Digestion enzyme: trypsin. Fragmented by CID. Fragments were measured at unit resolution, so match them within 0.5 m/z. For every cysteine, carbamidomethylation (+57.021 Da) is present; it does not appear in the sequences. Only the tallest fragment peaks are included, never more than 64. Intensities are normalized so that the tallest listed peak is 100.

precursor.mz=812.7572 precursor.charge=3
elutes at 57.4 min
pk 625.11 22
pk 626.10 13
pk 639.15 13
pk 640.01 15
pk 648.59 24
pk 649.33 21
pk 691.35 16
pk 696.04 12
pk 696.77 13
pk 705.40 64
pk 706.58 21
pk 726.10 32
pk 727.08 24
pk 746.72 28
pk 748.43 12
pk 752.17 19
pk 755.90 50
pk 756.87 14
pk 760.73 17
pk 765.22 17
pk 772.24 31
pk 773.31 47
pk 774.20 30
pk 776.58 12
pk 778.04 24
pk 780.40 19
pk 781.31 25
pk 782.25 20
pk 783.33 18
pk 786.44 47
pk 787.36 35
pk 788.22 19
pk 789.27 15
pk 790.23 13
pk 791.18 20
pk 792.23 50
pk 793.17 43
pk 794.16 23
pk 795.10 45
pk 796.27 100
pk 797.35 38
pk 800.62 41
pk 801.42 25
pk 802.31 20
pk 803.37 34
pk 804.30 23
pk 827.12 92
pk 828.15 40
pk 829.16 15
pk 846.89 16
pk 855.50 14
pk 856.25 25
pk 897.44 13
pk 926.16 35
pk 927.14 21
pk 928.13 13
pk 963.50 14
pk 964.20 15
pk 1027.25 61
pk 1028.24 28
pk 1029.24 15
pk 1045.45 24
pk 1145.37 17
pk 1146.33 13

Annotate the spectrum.
625.11 → y5
726.10 → y6 +T
827.12 → y7 +T
926.16 → y8 +V
1027.25 → y9 +T
792.23 → y14++
963.50 → y17++ +QLT
639.15 → b6
752.17 → b7 +L
648.59 → b12++
705.40 → b13++ +I
755.90 → b14++ +T
1045.45 → b19++
1145.37 → b21++ +SI
964.20 → b9-H2O or b18++
828.15 → y7 M+1
927.14 → y8 M+1
1028.24 → y9 M+1

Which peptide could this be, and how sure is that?
DGKPIQLTEGQEITVTTDYSIK (high)

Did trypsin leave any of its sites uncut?
Zero missed sites.

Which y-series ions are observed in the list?
y5, y6, y7, y8, y9, y14 and y17.

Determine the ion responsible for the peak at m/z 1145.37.
The peak at m/z 1145.37 comes from b21++, that is, the first 21 residues (DGKPIQLTEGQEITVTTDYSI), charge 2+.